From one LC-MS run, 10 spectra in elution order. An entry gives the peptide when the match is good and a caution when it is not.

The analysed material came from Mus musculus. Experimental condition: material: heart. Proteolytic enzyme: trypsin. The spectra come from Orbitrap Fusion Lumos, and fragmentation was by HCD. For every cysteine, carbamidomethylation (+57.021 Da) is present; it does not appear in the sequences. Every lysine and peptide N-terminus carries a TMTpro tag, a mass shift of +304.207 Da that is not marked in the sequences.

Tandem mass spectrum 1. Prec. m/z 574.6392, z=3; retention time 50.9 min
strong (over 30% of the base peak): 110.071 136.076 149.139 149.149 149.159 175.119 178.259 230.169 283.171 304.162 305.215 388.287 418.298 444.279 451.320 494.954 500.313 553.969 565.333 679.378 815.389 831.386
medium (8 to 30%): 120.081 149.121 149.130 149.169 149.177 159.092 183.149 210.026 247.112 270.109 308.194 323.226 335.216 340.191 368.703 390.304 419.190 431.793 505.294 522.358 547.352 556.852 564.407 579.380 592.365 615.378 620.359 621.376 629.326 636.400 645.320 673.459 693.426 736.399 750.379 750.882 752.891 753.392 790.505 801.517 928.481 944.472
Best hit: IM(ox)NVIGEP(ox)IDER (65%)
Fragment assignments:
  418.30 b1
  304.16 y2
  679.38 b3
  305.22 tag ion
  565.33 b2
  175.12 y1
  831.39 y7
  645.32 y5
  944.47 y8
  615.38 b3-64
  419.19 y3
  390.30 a1

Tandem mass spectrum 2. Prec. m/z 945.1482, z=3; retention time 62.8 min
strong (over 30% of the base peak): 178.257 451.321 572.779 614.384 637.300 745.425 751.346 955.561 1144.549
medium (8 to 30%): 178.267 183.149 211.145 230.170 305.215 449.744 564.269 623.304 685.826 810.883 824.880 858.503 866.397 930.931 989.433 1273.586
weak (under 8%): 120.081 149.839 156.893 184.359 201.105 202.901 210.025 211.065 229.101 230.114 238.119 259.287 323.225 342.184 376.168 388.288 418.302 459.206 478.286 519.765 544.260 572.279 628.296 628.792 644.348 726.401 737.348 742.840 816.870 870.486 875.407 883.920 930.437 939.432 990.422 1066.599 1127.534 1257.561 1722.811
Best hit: RGHNEMDEPMFTQPLMYK at M+1 (99%)
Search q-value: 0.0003
Organism: Mus musculus
Fragment assignments:
  572.78 b7^2
  955.56 y5
  451.32 y1
  614.38 y2
  745.43 y3
  1144.55 b7
  637.30 b8^2
  751.35 b10^2
  866.40 b12-18^2
  685.83 b9^2
  211.15 PL internal
  183.15 PL-28 internal
  858.50 y4
  1273.59 b8
  305.22 tag ion
  824.88 b11^2
  564.27 b7-17^2
  449.74 b5^2
  930.93 b13-18^2 isotope
  875.41 b12^2
  342.18 PLM internal
  939.43 b13^2
  230.11 TQ internal
  628.79 b8-17^2
  229.10 PM internal
  120.08 F immonium
  201.11 PM-28 internal
  1066.60 y6-17
  742.84 b10-17^2
  628.30 b8-18^2
  376.17 PMF internal
  478.29 y5^2
  930.44 b13-18^2

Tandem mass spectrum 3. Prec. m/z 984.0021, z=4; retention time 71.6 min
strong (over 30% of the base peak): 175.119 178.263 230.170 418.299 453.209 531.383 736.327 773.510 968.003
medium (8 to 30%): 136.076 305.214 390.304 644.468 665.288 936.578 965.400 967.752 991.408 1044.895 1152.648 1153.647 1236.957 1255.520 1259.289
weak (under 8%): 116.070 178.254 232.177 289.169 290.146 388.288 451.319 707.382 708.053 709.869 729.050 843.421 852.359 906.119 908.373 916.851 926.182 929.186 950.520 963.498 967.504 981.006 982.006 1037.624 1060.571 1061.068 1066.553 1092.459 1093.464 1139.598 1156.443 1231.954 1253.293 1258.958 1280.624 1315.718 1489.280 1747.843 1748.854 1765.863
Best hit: LLLEYTDTSYEDKKYTM(ox)GDAPDYDR at M+2 (99%)
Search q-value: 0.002
Fragment assignments:
  736.33 y6
  175.12 y1
  418.30 b1
  453.21 y3
  531.38 b2
  773.51 b4
  968.00 p-64^4 2nd isotope
  644.47 b3
  305.21 tag ion
  136.08 Y immonium
  967.75 p-64^4 isotope
  665.29 y5
  390.30 a1
  936.58 b5
  1153.65 b7 isotope
  1152.65 b7
  991.41 y9-64
  1255.52 y11-64
  1093.46 y10-64 isotope
  908.37 y8
  1037.62 b6
  967.50 p-64^4
  1092.46 y10-64
  290.15 y2

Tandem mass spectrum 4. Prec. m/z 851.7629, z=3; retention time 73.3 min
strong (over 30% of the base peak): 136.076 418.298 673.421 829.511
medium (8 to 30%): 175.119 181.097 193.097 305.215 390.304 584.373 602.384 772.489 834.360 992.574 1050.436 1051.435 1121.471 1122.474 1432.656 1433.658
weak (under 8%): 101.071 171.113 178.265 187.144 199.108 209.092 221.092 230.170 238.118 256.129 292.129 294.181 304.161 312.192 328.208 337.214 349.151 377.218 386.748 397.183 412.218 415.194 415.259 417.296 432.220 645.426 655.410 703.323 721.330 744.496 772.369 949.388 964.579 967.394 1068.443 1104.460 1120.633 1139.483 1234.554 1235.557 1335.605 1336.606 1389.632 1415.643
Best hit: unassigned

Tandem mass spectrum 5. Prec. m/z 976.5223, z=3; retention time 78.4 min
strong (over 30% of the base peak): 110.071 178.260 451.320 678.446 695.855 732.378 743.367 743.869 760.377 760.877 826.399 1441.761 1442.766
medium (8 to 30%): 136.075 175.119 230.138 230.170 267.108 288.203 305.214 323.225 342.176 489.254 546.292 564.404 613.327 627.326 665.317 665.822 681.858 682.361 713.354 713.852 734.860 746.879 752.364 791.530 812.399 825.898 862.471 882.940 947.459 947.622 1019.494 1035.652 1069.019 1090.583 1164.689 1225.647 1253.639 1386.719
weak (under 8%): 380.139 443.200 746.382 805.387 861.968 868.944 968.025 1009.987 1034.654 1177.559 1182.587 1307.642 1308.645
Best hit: no reliable match

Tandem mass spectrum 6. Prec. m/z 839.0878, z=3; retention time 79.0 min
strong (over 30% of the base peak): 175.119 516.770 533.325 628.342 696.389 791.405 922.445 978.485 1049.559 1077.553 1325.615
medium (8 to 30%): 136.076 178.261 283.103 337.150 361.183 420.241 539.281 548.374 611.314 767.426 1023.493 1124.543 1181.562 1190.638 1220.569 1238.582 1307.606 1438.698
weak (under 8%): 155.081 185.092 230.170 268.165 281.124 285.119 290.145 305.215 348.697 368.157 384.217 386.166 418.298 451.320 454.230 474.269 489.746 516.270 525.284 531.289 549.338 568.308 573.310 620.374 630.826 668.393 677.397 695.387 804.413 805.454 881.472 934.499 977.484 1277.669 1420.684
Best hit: DLYANN(-nh3)VLSGGTTMYPGIADR (70%)
Fragment assignments:
  978.49 b6
  628.34 y6
  696.39 b3
  1077.55 b7
  1049.56 a7
  533.33 b2
  791.41 y7
  1325.62 y13
  175.12 y1
  922.45 y8
  1238.58 y12
  1023.49 y9
  136.08 Y immonium
  420.24 b1
  1181.56 y11
  1190.64 b8
  767.43 b4
  1307.61 y13-18
  361.18 y3
  1438.70 y14
  283.10 ANN(-nh3) internal
  611.31 y6-17
  1124.54 y10
  1220.57 y12-18
  668.39 a3
  531.29 y5
  881.47 b5
  155.08 PG internal
  268.17 PGI internal
  454.23 PGIAD internal
  1420.68 y14-18
  1277.67 b9
  290.15 y2
  305.22 tag ion
  474.27 y4

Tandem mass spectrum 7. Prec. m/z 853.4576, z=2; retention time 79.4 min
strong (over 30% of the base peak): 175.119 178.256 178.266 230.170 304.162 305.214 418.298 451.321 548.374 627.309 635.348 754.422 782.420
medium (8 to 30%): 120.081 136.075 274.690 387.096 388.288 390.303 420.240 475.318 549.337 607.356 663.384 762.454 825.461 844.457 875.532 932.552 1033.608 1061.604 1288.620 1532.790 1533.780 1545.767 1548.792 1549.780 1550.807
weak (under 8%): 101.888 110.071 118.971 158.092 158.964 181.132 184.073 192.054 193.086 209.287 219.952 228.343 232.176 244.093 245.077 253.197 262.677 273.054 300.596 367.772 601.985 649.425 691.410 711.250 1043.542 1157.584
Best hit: IMNVIGEP(ox)IDER (70%)
Fragment assignments:
  304.16 y2
  627.31 y5-18
  418.30 b1
  175.12 y1
  305.21 tag ion
  762.45 b4
  1061.60 b7
  390.30 a1
  663.38 b3
  1288.62 y11
  932.55 b6
  549.34 b2
  1033.61 a7
  844.46 p-18^2
  875.53 b5
  1043.54 y9
  1157.58 y10
  245.08 DE internal
  158.09 y1-17

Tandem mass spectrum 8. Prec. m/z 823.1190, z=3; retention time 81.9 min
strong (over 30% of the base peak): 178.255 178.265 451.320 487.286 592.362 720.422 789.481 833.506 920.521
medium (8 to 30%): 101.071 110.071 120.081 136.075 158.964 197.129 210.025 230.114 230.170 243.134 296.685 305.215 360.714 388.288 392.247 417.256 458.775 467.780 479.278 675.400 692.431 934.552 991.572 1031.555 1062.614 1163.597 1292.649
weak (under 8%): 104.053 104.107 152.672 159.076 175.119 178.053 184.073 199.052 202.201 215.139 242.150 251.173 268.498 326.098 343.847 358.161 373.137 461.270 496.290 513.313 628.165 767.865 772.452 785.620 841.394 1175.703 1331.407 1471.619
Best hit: SSIQITGALEDQMN(-nh3)QLK (45%); alternatively SSIQITGALEDQMNQ(-nh3)LK (30%)
Fragment assignments, assuming the first:
  720.42 b4
  451.32 y1
  592.36 b3
  789.48 y4
  920.52 y5
  833.51 b5
  479.28 b2
  1062.61 b8
  1031.56 y6-17
  101.07 Q immonium
  1292.65 y8
  991.57 b7
  1163.60 y7
  934.55 b6
  305.22 tag ion
  230.11 TGA internal
  243.13 LE internal
  392.25 b1
  692.43 a4
  197.13 IT-18 internal
  461.27 b2-18
  373.14 EDQ internal
  358.16 LED internal
  1175.70 b9
  242.15 IQ internal
  104.05 M immonium
  215.14 IT internal
  772.45 y4-17
  159.08 TG internal

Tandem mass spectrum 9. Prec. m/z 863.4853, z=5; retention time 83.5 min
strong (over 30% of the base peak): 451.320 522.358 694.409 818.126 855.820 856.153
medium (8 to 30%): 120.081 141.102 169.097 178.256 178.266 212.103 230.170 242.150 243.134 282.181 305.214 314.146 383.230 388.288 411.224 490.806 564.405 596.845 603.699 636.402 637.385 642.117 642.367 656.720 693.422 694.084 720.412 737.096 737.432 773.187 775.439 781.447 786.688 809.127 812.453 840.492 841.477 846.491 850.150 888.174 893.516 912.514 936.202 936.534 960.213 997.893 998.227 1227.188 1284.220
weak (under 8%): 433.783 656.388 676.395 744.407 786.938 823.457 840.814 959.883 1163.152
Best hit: KENPN(deam)ANKGTLEDQIIQANPALEAFGNAK (80%); alternatively KENPNANKGTLEDQIIQANPALEAFGN(deam)AK (10%)
Organism: Mus musculus
Fragment assignments, assuming the first:
  856.15 b15^3
  694.41 b11^3
  451.32 y1
  522.36 y2
  936.53 b17^3
  693.42 y4
  169.10 PA internal
  998.23 b19^3
  1227.19 b14^2
  490.81 b3^2
  120.08 F immonium
  840.49 y5
  737.43 b12^3
  960.21 b18^3
  411.22 PALE internal
  596.85 b5^2
  282.18 PAL internal
  242.15 QI internal
  656.72 b10^3
  243.13 LE internal
  141.10 PA-28 internal
  636.40 y3
  305.21 tag ion
  212.10 NP internal
  314.15 QAN internal
  1163.15 b13^2
  433.78 b2^2
  676.40 y4-17
  823.46 y5-17

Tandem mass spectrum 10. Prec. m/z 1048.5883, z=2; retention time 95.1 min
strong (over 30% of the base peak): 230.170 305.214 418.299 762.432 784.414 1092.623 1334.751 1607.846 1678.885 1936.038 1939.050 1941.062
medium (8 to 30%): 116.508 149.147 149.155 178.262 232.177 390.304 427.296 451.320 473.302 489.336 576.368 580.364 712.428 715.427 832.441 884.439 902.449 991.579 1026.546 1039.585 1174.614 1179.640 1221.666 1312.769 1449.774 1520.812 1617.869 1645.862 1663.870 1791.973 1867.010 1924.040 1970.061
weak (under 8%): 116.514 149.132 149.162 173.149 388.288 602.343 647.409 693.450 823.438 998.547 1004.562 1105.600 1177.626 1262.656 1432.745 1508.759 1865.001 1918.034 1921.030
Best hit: LASADIETYLLEK, carrying a sodium ion in place of a proton (+21.982 Da) at an undetermined site (90%)
Fragment assignments:
  1334.75 y8
  418.30 b1
  1678.89 y12
  1092.62 y6
  305.21 tag ion
  762.43 b5
  1607.85 y11
  390.30 a1
  451.32 y1
  489.34 b2
  1645.86 b12
  1039.59 p-18^2
  1449.77 y9
  1221.67 y7
  1617.87 a12
  1520.81 y10
  576.37 b3
  991.58 y5
  715.43 y3
  602.34 y2
  1004.56 b7
  1105.60 b8
  647.41 b4
  1432.75 y9-17